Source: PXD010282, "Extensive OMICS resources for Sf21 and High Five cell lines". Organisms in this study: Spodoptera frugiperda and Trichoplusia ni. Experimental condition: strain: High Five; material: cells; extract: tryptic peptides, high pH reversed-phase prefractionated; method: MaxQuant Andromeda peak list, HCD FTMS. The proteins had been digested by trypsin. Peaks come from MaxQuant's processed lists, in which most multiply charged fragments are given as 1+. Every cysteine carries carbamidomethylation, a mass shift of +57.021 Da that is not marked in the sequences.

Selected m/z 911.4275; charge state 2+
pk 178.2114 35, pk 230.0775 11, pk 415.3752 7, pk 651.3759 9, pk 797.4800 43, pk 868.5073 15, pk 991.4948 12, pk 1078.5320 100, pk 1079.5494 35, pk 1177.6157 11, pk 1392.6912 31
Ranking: {"DNEATNVSSSESALLER": "90%"}
Chemical formula: C72H120N22O33
Calculated monoisotopic mass: 1820.8388 Da
Cleavages seen: 5 of 16
Species: Trichoplusia ni
Fragment matches: 1078.5320 = y10, 1392.6912 = y13, 991.4948 = y9, 1177.6157 = y11, 230.0775 = b2